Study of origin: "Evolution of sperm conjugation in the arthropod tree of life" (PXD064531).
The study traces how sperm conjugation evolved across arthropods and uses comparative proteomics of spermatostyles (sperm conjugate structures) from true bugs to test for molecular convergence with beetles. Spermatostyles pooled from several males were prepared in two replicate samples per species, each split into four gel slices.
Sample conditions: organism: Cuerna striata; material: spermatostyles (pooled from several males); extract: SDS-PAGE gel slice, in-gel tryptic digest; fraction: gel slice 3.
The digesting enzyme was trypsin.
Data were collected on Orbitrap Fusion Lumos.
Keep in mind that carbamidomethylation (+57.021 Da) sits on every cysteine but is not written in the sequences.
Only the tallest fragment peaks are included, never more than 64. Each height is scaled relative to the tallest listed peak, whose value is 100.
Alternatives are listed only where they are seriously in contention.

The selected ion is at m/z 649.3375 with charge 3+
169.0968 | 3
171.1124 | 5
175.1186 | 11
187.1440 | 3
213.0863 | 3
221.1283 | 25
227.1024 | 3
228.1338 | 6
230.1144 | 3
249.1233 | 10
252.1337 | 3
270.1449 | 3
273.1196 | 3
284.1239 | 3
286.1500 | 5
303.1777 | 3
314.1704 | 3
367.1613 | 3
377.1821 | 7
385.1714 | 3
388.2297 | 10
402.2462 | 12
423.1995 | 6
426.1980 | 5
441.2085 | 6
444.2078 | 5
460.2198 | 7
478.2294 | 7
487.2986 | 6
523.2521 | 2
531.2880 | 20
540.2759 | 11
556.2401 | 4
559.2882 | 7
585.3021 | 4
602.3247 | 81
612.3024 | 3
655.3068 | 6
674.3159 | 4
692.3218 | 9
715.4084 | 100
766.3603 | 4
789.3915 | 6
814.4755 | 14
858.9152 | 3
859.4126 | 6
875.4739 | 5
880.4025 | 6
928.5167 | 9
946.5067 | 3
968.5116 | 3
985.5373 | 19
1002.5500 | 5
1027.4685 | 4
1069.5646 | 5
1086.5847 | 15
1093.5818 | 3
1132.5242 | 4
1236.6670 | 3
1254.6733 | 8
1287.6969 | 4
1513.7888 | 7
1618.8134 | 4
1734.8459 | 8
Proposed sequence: TFQTVDPATGNVIAEVQR
Conf.: secure, 99%
Also possible: none
Formula: C84H136N24O29
Order taken from the database: T1-F2, V5-D6, P7-A8
Peaks accounted for:
169.0968	PA internal
175.1186	y1
213.0863	DP internal
221.1283	a2
228.1338	VQ internal
230.1144	QT internal
249.1233	b2
252.1337	PAT-H2O internal
270.1449	PAT internal
273.1196	TGN internal
284.1239	DPA internal
286.1500	y2-NH3
303.1777	y2
314.1704	IAE internal
377.1821	b3
385.1714	DPAT internal
402.2462	y3
441.2085	PATGN internal
444.2078	QTVD internal
460.2198	b4-H2O
478.2294	b4
531.2880	y4
540.2759	PATGNV internal
559.2882	b5-H2O
585.3021	y5-NH3
602.3247	y5
674.3159	b6-H2O
692.3218	b6
715.4084	y6
814.4755	y7
928.5167	y8
968.5116	y9-NH3
985.5373	y9
1069.5646	y10-NH3
1086.5847	y10
1132.5242	b11
1236.6670	y12-H2O
1254.6733	y12